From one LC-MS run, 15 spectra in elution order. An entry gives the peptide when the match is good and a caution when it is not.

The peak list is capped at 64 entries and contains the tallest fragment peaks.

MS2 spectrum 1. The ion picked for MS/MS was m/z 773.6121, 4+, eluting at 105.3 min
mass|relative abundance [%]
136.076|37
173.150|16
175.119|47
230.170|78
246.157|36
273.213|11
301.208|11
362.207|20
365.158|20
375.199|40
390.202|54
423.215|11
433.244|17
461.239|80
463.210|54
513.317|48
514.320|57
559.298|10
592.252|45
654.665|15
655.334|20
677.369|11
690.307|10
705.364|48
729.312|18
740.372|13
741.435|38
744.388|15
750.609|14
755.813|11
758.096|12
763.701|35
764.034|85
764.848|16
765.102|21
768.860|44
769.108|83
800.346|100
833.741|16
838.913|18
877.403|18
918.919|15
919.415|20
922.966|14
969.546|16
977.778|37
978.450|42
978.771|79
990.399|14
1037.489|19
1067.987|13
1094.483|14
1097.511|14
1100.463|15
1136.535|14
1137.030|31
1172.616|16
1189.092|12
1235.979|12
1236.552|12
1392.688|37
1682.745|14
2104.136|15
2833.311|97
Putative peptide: [TMT6plex]-C[Carbamidomethyl]APFYNNRPWRPAEGQDAHEC[Carbamidomethyl]QR via the M+3 peak [65%]; else [TMT6plex]-C[Carbamidomethyl]APFYNN[Deamidated]RPWRPAEGQDAHEC[Carbamidomethyl]QR via the M+2 peak [15%]; else [TMT6plex]-C[Carbamidomethyl]APFYN[Deamidated]NRPWRPAEGQDAHEC[Carbamidomethyl]QR via the M+2 peak [5%]
Protein's organism: Homo sapiens
Annotated peaks for the leading candidate:
136.076: imm Y
175.119: y1
230.170: intact tag
362.207: a1
365.158: y5^2
390.202: b1
433.244: a2
461.239: b2
463.210: y3
592.252: y4
677.369: a4
705.364: b4
729.312: y5
763.701: b17^3
764.034: b17^3 isotope
800.346: y6
918.919: y15^2
919.415: y15^2 isotope
1100.463: y9
1136.535: b17-NH3^2
1137.030: b17-NH3^2 isotope

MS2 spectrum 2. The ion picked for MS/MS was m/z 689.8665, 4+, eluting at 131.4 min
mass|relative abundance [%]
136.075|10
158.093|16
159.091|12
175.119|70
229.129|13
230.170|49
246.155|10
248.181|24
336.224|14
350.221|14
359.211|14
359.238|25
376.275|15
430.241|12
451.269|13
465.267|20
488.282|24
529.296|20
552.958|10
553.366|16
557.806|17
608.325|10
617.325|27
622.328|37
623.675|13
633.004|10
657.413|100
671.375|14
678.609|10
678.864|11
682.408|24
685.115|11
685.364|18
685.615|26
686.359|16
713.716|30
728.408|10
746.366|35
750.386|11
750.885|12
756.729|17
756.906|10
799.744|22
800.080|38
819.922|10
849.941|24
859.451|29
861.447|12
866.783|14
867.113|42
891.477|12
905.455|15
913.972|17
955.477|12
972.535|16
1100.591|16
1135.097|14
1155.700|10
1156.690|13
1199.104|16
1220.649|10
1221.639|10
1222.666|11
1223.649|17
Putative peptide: [TMT6plex]-LRAETEQGEQQRQLLEEELAR via the M+1 peak [99%]
Mods: a TMT 6/10/11-plex tag on the N-terminus | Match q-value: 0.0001 | Protein's organism: Homo sapiens
Annotated peaks:
158.093: y1-NH3
175.119: y1
229.129: y2-NH3
230.170: intact tag
246.155: y2
350.221: b4^2
359.238: y3
465.267: b6^2
488.282: y4
529.296: b7^2
553.366: b3-NH3
557.806: b8^2
617.325: y5
622.328: b9^2
633.004: b14^3
682.408: b4-NH3
685.115: parent-H2O^4
685.364: parent-NH3^4
685.615: parent-NH3^4 isotope
686.359: b10^2
713.716: b16^3
746.366: y6
750.386: b11^2
750.885: b11^2 isotope
756.729: b17^3
756.906: y12^2
799.744: b18^3
800.080: b18^3 isotope
819.922: b12-NH3^2
849.941: y14^2
859.451: y7
905.455: y15-NH3^2
913.972: y15^2
972.535: y8
1100.591: y9
1199.104: b18^2

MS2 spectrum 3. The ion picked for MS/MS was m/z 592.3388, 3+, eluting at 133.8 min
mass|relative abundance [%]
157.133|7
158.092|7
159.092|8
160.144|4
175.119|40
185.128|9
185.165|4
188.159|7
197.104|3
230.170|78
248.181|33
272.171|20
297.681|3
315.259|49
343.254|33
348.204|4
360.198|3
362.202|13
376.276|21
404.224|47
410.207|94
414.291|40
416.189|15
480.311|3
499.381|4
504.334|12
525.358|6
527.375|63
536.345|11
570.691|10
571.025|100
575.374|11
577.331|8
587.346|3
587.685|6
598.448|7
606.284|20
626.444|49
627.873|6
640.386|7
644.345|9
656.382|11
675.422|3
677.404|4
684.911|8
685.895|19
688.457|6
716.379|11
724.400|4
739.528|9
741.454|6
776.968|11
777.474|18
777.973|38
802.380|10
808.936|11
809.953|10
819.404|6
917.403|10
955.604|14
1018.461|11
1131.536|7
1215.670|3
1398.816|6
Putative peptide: [TMT6plex]-IALVITDGRSDTQR via the M+1 peak [99%]
Mods: a TMT 6/10/11-plex tag on the N-terminus | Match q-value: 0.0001 | Protein's organism: Homo sapiens
Annotated peaks:
157.133: int. AL-CO
158.092: y1-NH3
175.119: y1
185.128: int. AL
230.170: intact tag
315.259: a1
343.254: b1
404.224: y3
410.207: y7^2
414.291: b2
416.189: int. DGRS
499.381: a3
527.375: b3
598.448: a4
606.284: y5
626.444: b4
685.895: b11^2
716.379: y13^2
739.528: b5
802.380: y7-NH3
819.404: y7
917.403: y8-NH3
955.604: b7
1018.461: y9-NH3
1131.536: y10-NH3

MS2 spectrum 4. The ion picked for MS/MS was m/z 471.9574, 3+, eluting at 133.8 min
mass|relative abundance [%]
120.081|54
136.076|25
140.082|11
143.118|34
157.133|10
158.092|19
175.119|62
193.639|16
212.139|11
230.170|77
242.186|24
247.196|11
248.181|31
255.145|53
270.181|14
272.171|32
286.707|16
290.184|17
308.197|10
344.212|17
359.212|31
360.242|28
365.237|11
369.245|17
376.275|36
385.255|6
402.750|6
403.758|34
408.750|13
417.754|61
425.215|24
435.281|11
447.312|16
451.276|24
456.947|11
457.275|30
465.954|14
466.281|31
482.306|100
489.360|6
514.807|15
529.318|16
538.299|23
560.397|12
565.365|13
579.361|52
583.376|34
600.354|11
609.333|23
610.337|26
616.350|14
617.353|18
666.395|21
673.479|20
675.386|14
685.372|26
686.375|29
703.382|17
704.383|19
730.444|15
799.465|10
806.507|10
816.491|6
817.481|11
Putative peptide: [TMT6plex]-RITFSPPLPR via the M+1 peak [99%]
Mods: a TMT 6/10/11-plex tag on the N-terminus | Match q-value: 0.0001 | Protein's organism: Homo sapiens
Annotated peaks:
120.081: imm F
158.092: y1-NH3
175.119: y1
193.639: b1^2
230.170: intact tag
255.145: y2-NH3
272.171: y2
290.184: y5^2
308.197: int. PPL
365.237: b4-H2O^2
385.255: y3
408.750: b5-H2O^2
417.754: b5^2
457.275: b6-H2O^2
466.281: b6^2
482.306: y4
514.807: b7^2
579.361: y5
583.376: b3-NH3
666.395: y6
730.444: b4-NH3
816.491: b5-H2O
817.481: b5-NH3

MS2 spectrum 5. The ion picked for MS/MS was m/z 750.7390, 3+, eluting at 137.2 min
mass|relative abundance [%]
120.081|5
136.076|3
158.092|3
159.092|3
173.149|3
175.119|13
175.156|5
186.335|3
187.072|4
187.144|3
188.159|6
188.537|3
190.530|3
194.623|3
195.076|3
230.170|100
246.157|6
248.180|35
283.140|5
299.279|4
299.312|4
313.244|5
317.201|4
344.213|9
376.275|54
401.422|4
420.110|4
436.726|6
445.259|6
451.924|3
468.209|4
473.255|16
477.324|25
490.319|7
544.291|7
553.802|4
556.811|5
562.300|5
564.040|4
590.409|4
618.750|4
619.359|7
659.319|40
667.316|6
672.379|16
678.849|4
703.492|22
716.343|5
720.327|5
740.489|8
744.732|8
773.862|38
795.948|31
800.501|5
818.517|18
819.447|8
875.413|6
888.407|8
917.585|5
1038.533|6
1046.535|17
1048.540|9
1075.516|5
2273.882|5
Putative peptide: [TMT6plex]-NEAN[Deamidated]GRETTEVDLLTK[TMT6plex] via the M+1 peak [90%]
Mods: a TMT 6/10/11-plex tag on the N-terminus, deamidation on N4 and a TMT 6/10/11-plex tag on K16 | Protein's organism: Homo sapiens
Annotated peaks:
187.072: int. AN[Deamidated]
230.170: intact tag
344.213: b1
376.275: y1
436.726: b6^2
445.259: a2
473.255: b2
477.324: y2
544.291: b3
590.409: y3
659.319: b4
703.492: y4
716.343: b5
744.732: parent-NH3^3
773.862: b12^2
795.948: y12^2
800.501: y5-H2O
818.517: y5
917.585: y6

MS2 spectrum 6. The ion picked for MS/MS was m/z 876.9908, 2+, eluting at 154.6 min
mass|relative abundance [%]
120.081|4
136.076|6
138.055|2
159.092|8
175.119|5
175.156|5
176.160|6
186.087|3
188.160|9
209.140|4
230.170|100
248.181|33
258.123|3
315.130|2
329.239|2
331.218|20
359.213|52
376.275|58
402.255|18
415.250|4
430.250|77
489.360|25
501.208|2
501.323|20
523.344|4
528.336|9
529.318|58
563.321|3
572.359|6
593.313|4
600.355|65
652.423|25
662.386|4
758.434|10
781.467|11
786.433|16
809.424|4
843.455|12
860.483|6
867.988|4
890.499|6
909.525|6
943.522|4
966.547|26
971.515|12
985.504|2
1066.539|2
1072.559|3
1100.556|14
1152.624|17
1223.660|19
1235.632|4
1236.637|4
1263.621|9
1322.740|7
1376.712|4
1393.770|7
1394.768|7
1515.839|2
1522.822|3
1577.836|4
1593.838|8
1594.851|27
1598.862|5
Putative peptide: [TMT6plex]-EAVAWGQEYLK[TMT6plex] via the M+1 peak [99%]
Mods: a TMT 6/10/11-plex tag on the N-terminus and a TMT 6/10/11-plex tag on K11 | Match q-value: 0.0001 | Protein's organism: Homo sapiens
Annotated peaks:
136.076: imm Y
159.092: imm W
186.087: int. GQ
230.170: intact tag
258.123: int. AW
315.130: int. GQE
331.218: a1
359.213: b1
376.275: y1
402.255: a2
430.250: b2
489.360: y2
501.208: int. WGQE
501.323: a3
529.318: b3
572.359: a4
600.355: b4
652.423: y3
781.467: y4
786.433: b5
843.455: b6
909.525: y5
943.522: a7
966.547: y6
971.515: b7
1072.559: a8
1100.556: b8
1152.624: y7
1223.660: y8
1235.632: a9
1236.637: a9 isotope
1263.621: b9
1322.740: y9
1376.712: b10
1393.770: y10
1394.768: y10 isotope

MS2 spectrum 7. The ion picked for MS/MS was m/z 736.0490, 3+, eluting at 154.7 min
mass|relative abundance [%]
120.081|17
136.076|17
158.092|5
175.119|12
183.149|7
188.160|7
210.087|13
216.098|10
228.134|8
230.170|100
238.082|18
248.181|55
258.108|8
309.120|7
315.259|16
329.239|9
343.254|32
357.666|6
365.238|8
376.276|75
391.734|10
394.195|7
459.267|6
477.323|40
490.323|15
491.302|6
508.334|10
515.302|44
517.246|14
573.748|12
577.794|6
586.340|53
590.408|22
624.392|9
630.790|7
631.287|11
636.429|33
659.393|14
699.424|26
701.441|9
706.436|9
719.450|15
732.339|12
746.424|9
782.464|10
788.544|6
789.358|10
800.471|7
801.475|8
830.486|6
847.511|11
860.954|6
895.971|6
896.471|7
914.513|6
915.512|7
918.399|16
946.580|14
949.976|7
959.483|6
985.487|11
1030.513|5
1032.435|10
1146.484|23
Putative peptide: [TMT6plex]-GDDNTGENNIVQELTK[TMT6plex] via the M+1 peak [99%]
Mods: a TMT 6/10/11-plex tag on the N-terminus and a TMT 6/10/11-plex tag on K16 | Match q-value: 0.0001 | Protein's organism: Homo sapiens
Annotated peaks:
230.170: intact tag
376.276: y1
477.323: y2
517.246: b3
590.408: y3
631.287: b4
701.441: y4-H2O
719.450: y4
732.339: b5
789.358: b6
830.486: y5-NH3
847.511: y5
918.399: b7
946.580: y6
1032.435: b8
1146.484: b9

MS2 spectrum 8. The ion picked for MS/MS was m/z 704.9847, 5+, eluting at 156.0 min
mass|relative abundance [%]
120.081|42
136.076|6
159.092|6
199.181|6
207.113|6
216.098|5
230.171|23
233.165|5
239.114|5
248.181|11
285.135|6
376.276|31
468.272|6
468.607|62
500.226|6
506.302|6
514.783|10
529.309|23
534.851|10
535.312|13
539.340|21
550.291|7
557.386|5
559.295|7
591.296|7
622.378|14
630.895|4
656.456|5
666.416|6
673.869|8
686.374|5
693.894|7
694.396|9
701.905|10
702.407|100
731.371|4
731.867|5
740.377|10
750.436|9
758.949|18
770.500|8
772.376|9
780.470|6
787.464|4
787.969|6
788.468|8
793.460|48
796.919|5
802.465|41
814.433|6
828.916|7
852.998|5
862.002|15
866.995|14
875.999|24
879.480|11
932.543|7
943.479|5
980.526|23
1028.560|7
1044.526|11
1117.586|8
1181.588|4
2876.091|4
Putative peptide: [TMT6plex]-RK[TMT6plex]PVEGYDISFLITNFHTEQM[Oxidation]YK[TMT6plex] via the M+1 peak [99%]
Mods: a TMT 6/10/11-plex tag on the N-terminus, a TMT 6/10/11-plex tag on K2, oxidation on M21 and a TMT 6/10/11-plex tag on K23 | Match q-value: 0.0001 | Protein's organism: Homo sapiens
Annotated peaks:
120.081: imm F
136.076: imm Y
216.098: int. TN
230.171: intact tag
239.114: int. HT
285.135: int. FH
376.276: y1
468.607: b8^3
500.226: int. TNFH
506.302: b9^3
534.851: b5^2
535.312: b10^3
539.340: y2
559.295: y7-CH4SO^2
591.296: y7^2
622.378: y3-CH4SO
686.374: y3
693.894: b8-NH3^2
694.396: b8-NH3^2 isotope
702.407: b8^2
740.377: y10-CH4SO^2
750.436: b9-NH3^2
758.949: b9^2
772.376: y10^2
793.460: b10-H2O^2
796.919: y11-CH4SO^2
802.465: b10^2
814.433: y4
828.916: y11^2
866.995: b11-H2O^2
875.999: b11^2
879.480: y5-CH4SO
932.543: b12^2
943.479: y5
980.526: y6-CH4SO
1044.526: y6
1117.586: y7-CH4SO
1181.588: y7

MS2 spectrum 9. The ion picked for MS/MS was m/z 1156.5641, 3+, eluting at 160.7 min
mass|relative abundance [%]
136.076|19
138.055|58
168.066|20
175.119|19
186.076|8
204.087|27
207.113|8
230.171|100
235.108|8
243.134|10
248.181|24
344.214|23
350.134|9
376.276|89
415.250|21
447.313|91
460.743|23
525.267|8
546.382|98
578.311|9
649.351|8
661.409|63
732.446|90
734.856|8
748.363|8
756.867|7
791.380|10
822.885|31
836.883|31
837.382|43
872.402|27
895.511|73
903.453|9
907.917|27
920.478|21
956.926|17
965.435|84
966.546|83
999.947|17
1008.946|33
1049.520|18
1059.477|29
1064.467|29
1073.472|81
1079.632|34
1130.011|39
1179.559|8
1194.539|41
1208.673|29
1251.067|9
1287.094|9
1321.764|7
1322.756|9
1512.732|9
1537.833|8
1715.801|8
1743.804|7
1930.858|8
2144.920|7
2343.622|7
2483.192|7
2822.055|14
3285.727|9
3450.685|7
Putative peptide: [TMT6plex]-NAYARDEFTNTC[Carbamidomethyl]AADSEIELAYADVAK[TMT6plex] via the M+1 peak [99%]
Mods: a TMT 6/10/11-plex tag on the N-terminus, carbamidomethylation on C12 and a TMT 6/10/11-plex tag on K27 | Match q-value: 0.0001 | Protein's organism: Homo sapiens
Annotated peaks:
136.076: imm Y
207.113: int. AY-CO
230.171: intact tag
235.108: int. AY
243.134: int. EI
344.214: b1
350.134: int. YAD
376.276: y1
415.250: b2
447.313: y2
460.743: b6^2
525.267: b7^2
546.382: y3
578.311: b3
649.351: b4
661.409: y4
732.446: y5
756.867: b11^2
836.883: b12^2
837.382: b12^2 isotope
872.402: b13^2
895.511: y6
903.453: b6-NH3
907.917: b14^2
920.478: b6
956.926: b15-NH3^2
965.435: b15^2
966.546: y7
999.947: b16-H2O^2
1008.946: b16^2
1049.520: b7
1064.467: b17-H2O^2
1073.472: b17^2
1079.632: y8
1130.011: b18^2
1179.559: b8-NH3
1194.539: b19^2
1208.673: y9
1251.067: b20^2
1321.764: y10
1322.756: y10 isotope
1512.732: b11
1537.833: y12
1715.801: a13
1743.804: b13

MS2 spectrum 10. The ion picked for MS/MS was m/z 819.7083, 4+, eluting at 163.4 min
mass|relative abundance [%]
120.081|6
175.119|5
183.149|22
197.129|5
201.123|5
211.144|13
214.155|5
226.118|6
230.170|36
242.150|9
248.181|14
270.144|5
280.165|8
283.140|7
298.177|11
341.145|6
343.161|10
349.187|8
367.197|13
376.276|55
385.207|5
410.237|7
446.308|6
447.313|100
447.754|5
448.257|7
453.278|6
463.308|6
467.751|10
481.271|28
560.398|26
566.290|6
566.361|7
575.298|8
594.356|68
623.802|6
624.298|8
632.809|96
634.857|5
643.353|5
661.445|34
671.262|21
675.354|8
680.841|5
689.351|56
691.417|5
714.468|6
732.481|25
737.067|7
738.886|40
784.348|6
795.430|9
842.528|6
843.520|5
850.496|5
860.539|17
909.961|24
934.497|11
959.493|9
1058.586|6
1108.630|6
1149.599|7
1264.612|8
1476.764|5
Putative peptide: [TMT6plex]-NHLPQDSQDLVLGGDVPISSIQATIAK[TMT6plex] via the M+1 peak [99%]
Mods: a TMT 6/10/11-plex tag on the N-terminus and a TMT 6/10/11-plex tag on K27 | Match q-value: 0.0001 | Protein's organism: Homo sapiens
Annotated peaks:
183.149: int. LP-CO
197.129: int. VP
201.123: int. IS
211.144: int. LP
214.155: int. IQ-CO
226.118: int. PQ
230.170: intact tag
242.150: int. IQ
280.165: int. PIS-H2O
298.177: int. PIS
341.145: int. PQD
343.161: int. LGGD
376.276: y1
385.207: int. PISS
410.237: b5^2
447.313: y2
453.278: a2
467.751: b6^2
481.271: b2
560.398: y3
566.290: b8-H2O^2
566.361: a3
575.298: b8^2
594.356: b3
623.802: b9-H2O^2
624.298: b9-NH3^2
632.809: b9^2
661.445: y4
671.262: int. PQDSQD
680.841: b10-NH3^2
689.351: b10^2
714.468: y5-H2O
732.481: y5
738.886: b11^2
795.430: b12^2
842.528: y6-H2O
843.520: y6-NH3
860.539: y6
909.961: b15^2
934.497: b6
959.493: b16^2
1264.612: b9
1476.764: b11

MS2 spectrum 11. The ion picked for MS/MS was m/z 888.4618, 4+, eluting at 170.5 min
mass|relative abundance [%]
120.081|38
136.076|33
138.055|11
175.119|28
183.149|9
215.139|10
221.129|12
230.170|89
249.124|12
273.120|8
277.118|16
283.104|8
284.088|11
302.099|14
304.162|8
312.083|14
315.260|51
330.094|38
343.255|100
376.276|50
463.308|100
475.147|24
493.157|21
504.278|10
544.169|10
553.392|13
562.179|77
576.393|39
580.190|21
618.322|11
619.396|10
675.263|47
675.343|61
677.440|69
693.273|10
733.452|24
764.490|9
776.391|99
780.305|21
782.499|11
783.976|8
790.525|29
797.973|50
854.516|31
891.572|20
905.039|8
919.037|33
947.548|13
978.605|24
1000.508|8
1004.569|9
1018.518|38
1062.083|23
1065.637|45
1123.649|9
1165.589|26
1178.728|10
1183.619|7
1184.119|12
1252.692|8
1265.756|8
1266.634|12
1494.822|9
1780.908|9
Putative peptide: [TMT6plex]-IPIAGTVVTRLDEIEGNDC[Carbamidomethyl]TFEITGNTVER via the M+2 peak [99%]
Mods: a TMT 6/10/11-plex tag on the N-terminus and carbamidomethylation on C19 | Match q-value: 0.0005 | Protein's organism: Homo sapiens
Annotated peaks:
120.081: imm F
175.119: y1
215.139: int. IT
221.129: int. TF-CO
230.170: intact tag
249.124: int. TF
273.120: int. TGN
277.118: int. FE
304.162: y2
315.260: a1
343.255: b1
504.278: y4
553.392: b3
618.322: y5
619.396: b10^2
675.343: y6
733.452: b12^2
764.490: b6-H2O
776.391: y7
782.499: b6
797.973: b13^2
854.516: b14^2
919.037: b15^2
947.548: b16^2
1000.508: y9-H2O
1004.569: b17^2
1018.518: y9
1062.083: b18^2
1165.589: y10
1183.619: b20-H2O^2
1184.119: b20-NH3^2
1266.634: y11

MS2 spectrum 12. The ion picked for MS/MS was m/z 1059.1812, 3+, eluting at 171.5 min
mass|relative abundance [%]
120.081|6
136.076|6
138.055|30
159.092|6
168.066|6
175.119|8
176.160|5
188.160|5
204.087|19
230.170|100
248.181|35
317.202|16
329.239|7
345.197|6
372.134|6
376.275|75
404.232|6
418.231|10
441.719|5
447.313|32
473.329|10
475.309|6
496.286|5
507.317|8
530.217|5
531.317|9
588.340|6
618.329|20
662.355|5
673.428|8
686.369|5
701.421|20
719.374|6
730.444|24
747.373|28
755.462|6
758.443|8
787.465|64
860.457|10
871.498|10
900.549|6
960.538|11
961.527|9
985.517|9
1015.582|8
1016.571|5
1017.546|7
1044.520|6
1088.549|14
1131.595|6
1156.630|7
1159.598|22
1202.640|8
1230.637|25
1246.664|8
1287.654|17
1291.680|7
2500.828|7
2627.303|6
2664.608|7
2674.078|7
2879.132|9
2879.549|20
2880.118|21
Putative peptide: [TMT6plex]-MGIGLGSENAAGPC[Carbamidomethyl]N[Deamidated]WDEADIGPWAK[TMT6plex] [50%]; else [TMT6plex]-MGIGLGSENAAGPC[Carbamidomethyl]NWDEADIGPWAK[TMT6plex] via the M+1 peak [40%]
Protein's organism: Homo sapiens
Annotated peaks for the leading candidate:
159.092: imm W
230.170: intact tag
317.202: y3^2
376.275: y1
418.231: b2
447.313: y2
531.317: b3
588.340: b4
673.428: a5
701.421: b5
730.444: y4
758.443: b6
787.465: y5
900.549: y6
1015.582: y7
1131.595: a10
1159.598: b10
1202.640: a11
1230.637: b11
1287.654: b12

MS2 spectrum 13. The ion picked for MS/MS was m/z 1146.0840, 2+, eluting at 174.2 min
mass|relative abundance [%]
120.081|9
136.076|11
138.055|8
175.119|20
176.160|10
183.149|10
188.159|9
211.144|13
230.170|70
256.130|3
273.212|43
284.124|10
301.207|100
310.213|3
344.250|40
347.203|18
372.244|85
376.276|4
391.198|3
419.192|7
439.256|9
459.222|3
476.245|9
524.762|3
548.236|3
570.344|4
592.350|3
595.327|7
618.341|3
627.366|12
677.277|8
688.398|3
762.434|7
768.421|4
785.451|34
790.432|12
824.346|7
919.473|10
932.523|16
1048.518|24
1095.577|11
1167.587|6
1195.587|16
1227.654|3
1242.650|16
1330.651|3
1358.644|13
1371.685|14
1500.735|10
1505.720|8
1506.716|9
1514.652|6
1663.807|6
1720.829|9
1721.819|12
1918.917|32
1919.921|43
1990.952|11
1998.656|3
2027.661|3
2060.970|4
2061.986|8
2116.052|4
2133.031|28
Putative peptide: [TMT6plex]-AAPTGYEEFYFPLVEATR via the M+1 peak [99%]
Mods: a TMT 6/10/11-plex tag on the N-terminus | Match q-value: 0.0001
Annotated peaks:
120.081: imm F
136.076: imm Y
175.119: y1
183.149: int. PL-CO
211.144: int. PL
230.170: intact tag
256.130: int. PTG
273.212: a1
301.207: b1
310.213: int. PLV
344.250: a2
347.203: y3
372.244: b2
419.192: int. PTGY
439.256: int. PLVE
459.222: y4-NH3
476.245: y4
548.236: int. PTGYE
570.344: b4
627.366: b5
677.277: int. PTGYEE
688.398: y6
762.434: a6
768.421: y7-NH3
785.451: y7
790.432: b6
919.473: b7
932.523: y8
1048.518: b8
1095.577: y9
1167.587: a9
1195.587: b9
1242.650: y10
1330.651: a10
1358.644: b10
1371.685: y11
1500.735: y12
1505.720: b11
1506.716: b11 isotope
1663.807: y13
1720.829: y14
1721.819: y14 isotope
1918.917: y16
1919.921: y16 isotope
2116.052: b17

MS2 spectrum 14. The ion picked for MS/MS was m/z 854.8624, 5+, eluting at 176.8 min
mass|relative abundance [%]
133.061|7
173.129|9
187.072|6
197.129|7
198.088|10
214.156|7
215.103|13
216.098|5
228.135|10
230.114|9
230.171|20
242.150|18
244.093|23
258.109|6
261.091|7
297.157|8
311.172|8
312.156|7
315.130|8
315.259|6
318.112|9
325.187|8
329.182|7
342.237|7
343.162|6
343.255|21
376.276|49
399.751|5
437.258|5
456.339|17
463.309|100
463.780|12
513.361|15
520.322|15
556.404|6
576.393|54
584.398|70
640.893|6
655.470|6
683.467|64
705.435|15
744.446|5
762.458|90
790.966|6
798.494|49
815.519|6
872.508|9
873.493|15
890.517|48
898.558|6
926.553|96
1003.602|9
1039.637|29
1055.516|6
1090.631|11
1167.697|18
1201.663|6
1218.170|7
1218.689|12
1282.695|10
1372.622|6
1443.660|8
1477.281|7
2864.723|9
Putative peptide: [TMT6plex]-IIGAVDQIQLTQAQLEERQAEMEGAVQSIQGELSK[TMT6plex] via the M+1 peak [99%]
Mods: a TMT 6/10/11-plex tag on the N-terminus and a TMT 6/10/11-plex tag on K35 | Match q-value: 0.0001 | Protein's organism: Homo sapiens
Annotated peaks:
187.072: int. EG
198.088: int. QS-H2O
214.156: int. QI-CO
215.103: int. VD
216.098: int. QS
228.135: int. VQ
230.114: int. TQ
230.171: intact tag
242.150: int. QI
244.093: int. DQ
258.109: int. EGA
261.091: int. EM
311.172: int. QSI-H2O
315.130: int. QGE
315.259: a1
318.112: int. MEG
329.182: int. QSI
343.162: int. VDQ
343.255: b1
376.276: y1
456.339: b2
463.309: y2
513.361: b3
556.404: a4
576.393: y3
584.398: b4
655.470: a5
683.467: b5
705.435: y4
744.446: y5-H2O
762.458: y5
798.494: b6
872.508: y6-H2O
873.493: y6-NH3
890.517: y6
898.558: a7
926.553: b7
1003.602: y7
1039.637: b8
1090.631: y8
1167.697: b9
1201.663: y9-NH3
1218.170: b20^2
1218.689: y9
1282.695: b21^2

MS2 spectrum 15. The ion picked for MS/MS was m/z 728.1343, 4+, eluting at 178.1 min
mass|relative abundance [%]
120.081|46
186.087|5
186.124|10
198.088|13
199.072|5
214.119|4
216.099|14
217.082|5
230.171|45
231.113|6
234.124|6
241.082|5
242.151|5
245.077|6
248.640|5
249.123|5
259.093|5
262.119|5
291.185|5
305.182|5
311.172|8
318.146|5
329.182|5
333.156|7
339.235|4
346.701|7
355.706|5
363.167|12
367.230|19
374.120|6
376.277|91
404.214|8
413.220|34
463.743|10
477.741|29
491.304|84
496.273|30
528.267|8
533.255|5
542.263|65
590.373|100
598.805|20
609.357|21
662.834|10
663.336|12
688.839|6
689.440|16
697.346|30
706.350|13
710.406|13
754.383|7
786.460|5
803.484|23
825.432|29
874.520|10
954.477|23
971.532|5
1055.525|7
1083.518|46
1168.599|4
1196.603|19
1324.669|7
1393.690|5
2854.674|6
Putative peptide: [TMT6plex]-HELTDEELQSLFTNFANVVDK[TMT6plex] via the M+2 peak [95%]
Mods: a TMT 6/10/11-plex tag on the N-terminus and a TMT 6/10/11-plex tag on K21 | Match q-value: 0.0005 | Protein's organism: Homo sapiens
Annotated peaks:
120.081: imm F
186.087: int. AN
186.124: int. NV-CO
198.088: int. QS-H2O
199.072: int. TD-H2O
214.119: int. NV
216.099: int. QS
217.082: int. TD
230.171: intact tag
231.113: int. FT-H2O
234.124: int. NF-CO
241.082: int. EE-H2O
242.151: int. LQ
245.077: int. DE
248.640: b2^2
249.123: int. FT
259.093: int. EE
262.119: int. NF
305.182: b3^2
311.172: int. LQS-H2O
329.182: int. LQS
333.156: int. NFA
339.235: a1
346.701: b4-H2O^2
355.706: b4^2
363.167: int. FTN
367.230: b1
374.120: int. DEE
376.277: y1
404.214: b5-H2O^2
413.220: b5^2
477.741: b6^2
491.304: y2
496.273: b2
533.255: b7-H2O^2
542.263: b7^2
590.373: y3
598.805: b8^2
609.357: b3
662.834: b9^2
663.336: b9^2 isotope
689.440: y4
697.346: b10-H2O^2
706.350: b10^2
710.406: b4
754.383: b11-NH3^2
786.460: y5-NH3
803.484: y5
825.432: b5
874.520: y6
954.477: b6
1055.525: a7
1083.518: b7
1196.603: b8
1324.669: b9
1393.690: b10-H2O

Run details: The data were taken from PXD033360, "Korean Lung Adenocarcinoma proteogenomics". Source organism: Homo sapiens. Recorded for this sample: material: lung tissue; clinical group: never-smoker lung adenocarcinoma without EGFR or ALK alteration; extract: tryptic peptides, high-pH reversed-phase fraction, global proteome; fraction: 17. Cleaved with trypsin. Mass spectrometer Q Exactive, fragmentation HCD.